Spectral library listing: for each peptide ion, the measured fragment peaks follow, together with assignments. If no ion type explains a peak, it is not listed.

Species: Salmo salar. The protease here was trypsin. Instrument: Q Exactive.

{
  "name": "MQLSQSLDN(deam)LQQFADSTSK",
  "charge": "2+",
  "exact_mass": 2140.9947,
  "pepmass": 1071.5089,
  "peaks": [[216.10,0.11,"int. SQ"],[234.14,0.10,"y2+"],[243.08,0.17,"b2-NH3+"],[260.11,1.00,"b2+"],[311.17,0.11,"int. QLS-H2O"],[329.18,0.09,"int. QLS"],[335.19,0.07,"y3+"],[357.18,0.12,"int. N(deam)LQ"],[373.19,0.26,"b3+"],[422.22,0.26,"y4+"],[442.21,0.09,"b4-H2O+"],[460.22,0.06,"b4+"],[537.25,0.21,"y5+"],[608.29,0.31,"y6+"],[755.36,0.34,"y7+"],[865.41,0.07,"y8-H2O+"],[866.39,0.16,"y8-NH3+"],[994.45,0.11,"y9-NH3+"],[1011.47,0.10,"y9+"],[1012.47,0.11,"y9+ isotope"],[1124.55,0.12,"y10+"],[1239.59,0.15,"y11+"],[1337.59,0.05,"y12-NH3+"],[1354.61,0.25,"y12+"],[1554.74,0.19,"y14+"],[1665.75,0.08,"y15-NH3+"],[1769.82,0.09,"y16+"],[1882.90,0.05,"y17+"]]
}
Probability correct: 98%